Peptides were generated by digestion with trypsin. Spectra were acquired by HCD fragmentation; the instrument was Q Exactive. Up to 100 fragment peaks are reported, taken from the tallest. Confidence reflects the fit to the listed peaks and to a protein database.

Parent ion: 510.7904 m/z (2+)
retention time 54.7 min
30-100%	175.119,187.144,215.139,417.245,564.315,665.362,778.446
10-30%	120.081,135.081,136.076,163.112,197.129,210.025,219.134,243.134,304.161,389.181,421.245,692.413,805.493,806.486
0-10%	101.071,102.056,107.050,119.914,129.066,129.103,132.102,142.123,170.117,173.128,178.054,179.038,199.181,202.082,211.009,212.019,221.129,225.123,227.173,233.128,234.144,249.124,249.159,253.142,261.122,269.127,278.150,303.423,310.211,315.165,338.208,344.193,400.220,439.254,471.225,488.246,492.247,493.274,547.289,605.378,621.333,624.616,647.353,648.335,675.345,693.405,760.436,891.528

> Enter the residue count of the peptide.
A total of 8 residues.

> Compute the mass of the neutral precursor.
It comes to 1019.566 Da, via (m/z − 1.00728) × 2.

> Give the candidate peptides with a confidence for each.
ELLTFLER (confidence 99%)

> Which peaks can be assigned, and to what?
{"175.12": "y1 +R", "304.16": "y2 +E", "417.25": "y3 +L", "564.32": "y4 +F", "665.36": "y5 +T", "778.45": "y6 +L", "891.53": "y7 +L", "243.13": "b2 +EL", "400.22": "y3-NH3", "547.29": "y4-NH3", "647.35": "y5-H2O", "648.34": "y5-NH3", "760.44": "y6-H2O", "225.12": "b2-H2O", "338.21": "b3-H2O", "439.25": "b4-H2O", "102.06": "a1", "215.14": "a2", "199.18": "int(LL-CO)", "221.13": "int(TF-CO)", "227.17": "int(LL)", "249.12": "int(TF)", "120.08": "imm F"}

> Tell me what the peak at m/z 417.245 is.
The ion at m/z 417.245 is y3, corresponding to the last 3 residues (LER), charge 1+.

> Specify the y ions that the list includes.
y1, y2, y3, y4, y5, y6 and y7.